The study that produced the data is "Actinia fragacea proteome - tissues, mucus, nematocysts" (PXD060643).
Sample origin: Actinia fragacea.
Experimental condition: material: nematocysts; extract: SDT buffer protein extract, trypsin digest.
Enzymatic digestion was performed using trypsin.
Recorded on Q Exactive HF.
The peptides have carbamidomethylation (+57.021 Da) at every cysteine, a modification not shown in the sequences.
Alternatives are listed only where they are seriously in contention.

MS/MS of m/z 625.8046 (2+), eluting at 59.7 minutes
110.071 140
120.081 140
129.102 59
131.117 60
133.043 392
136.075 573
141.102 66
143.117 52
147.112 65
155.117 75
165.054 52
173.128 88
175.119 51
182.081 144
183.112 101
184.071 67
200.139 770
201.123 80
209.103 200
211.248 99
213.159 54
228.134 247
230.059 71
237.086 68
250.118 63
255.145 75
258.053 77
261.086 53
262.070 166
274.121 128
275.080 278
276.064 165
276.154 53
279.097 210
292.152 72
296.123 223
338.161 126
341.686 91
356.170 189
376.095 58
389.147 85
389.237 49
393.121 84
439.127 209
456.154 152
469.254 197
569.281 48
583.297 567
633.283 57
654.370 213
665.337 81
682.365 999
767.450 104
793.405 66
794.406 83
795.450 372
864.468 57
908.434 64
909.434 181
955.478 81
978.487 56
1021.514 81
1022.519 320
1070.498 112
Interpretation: HAFINVLCNY (prob. 99%)
Modified residues: only the fixed ones
Formula: C57H83N15O15S
Calculated monoisotopic mass: 1249.5914 Da
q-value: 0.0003
Protein: Uncharacterized protein LOC116298982 (LOC116298982, A0A6P8I668)
Residues: 221-230
Precursor neutral mass: 1249.595 Da
Order not shown by the fragments: H1-A2
Peak labels: 110.071 imm. H; 120.081 imm. F; 133.043 imm. C(cam); 136.075 imm. Y; 182.081 y1; 200.139 IN-CO internal; 209.103 b2; 213.159 VL internal; 228.134 IN internal; 274.121 LC internal; 275.080 CN internal; 279.097 y2-NH3; 292.152 b5(2+); 296.123 y2; 338.161 b3-H2O; 341.686 b6(2+); 356.170 b3; 439.127 y3-NH3; 456.154 y3; 469.254 b4; 583.297 b5; 654.370 a6; 665.337 b6-NH3; 682.365 b6; 767.450 a7; 795.450 b7; 955.478 b8